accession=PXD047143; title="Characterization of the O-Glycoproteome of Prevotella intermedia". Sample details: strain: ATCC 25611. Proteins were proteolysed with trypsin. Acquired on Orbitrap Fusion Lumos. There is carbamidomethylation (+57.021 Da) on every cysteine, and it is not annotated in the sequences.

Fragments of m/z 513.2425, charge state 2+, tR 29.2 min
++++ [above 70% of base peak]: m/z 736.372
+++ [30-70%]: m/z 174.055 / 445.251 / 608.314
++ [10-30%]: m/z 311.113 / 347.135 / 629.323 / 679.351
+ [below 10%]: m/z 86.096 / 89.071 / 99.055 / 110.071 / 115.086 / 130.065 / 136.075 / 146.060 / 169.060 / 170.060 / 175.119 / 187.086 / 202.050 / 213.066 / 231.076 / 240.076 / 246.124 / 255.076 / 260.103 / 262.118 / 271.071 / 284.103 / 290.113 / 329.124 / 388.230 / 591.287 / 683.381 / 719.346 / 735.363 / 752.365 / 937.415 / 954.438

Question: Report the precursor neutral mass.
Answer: 1024.470 Da, found by subtracting 1.00728 from the m/z and multiplying the difference by 2.

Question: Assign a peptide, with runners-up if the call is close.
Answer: AW(diox)GAYGNVR (90%)

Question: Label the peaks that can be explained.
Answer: y7 = 736.37, y5 = 608.31, y4 = 445.25, y6 = 679.35, b3 = 347.14, b2 = 290.11, y1 = 175.12, imm Y = 136.08, a2 = 262.12, y5-NH3 = 591.29, y3 = 388.23, y8-NH3 = 937.42, b3-H2O = 329.12, y8 = 954.44, y7-NH3 = 719.35

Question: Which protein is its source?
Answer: ATPase (CTM62_07185, A0A2D3L7F9), residues 282 to 290; the same sequence is also encoded elsewhere (other genes: 7).